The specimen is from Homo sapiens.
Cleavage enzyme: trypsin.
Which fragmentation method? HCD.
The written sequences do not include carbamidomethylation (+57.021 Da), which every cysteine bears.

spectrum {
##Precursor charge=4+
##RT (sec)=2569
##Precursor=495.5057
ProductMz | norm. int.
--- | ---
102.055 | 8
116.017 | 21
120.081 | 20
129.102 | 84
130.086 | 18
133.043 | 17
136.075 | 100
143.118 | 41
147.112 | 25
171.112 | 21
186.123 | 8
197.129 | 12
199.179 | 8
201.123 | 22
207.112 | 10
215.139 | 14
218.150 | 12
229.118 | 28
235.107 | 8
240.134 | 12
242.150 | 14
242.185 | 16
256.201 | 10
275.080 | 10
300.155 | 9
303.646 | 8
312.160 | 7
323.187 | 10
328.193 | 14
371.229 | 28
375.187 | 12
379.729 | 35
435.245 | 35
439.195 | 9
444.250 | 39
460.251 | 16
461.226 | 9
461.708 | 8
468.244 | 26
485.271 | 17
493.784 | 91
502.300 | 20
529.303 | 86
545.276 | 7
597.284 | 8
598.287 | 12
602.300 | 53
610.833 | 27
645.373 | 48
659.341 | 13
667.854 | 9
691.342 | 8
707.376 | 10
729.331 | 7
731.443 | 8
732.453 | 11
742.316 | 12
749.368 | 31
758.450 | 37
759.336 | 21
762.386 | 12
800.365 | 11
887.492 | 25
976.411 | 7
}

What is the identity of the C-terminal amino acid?
Lysine, i.e. K.

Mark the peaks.
imm. Y	136.075
y9++	493.784
y10++	529.303
y1-H2O	129.102
y6	645.373
AV-CO internal	143.118
y8++	444.250
y7	758.450
y7++	379.729
y8-H2O++	435.245
b3	371.229
VE internal	229.118
y11++	610.833
b4-NH3	468.244
y1	147.112
y8	887.492
y2-NH3	201.123
AV internal	171.112
y1-NH3	130.086
b4	485.271
imm. C(cam)	133.043
b2	242.185
y4	460.251
y12-NH3++	659.341
y2	218.150
b6-NH3	742.316
YA-CO internal	207.112
y6++	323.187
NC internal	275.080
AVE internal	300.155
y12++	667.854
b7++	461.708
YA internal	235.107
imm. E	102.055
GK internal	186.123
b14+++	545.276
b8-NH3	976.411

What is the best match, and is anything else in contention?
KLENCNYAVELGKNQAK
Confidence in the match: 99%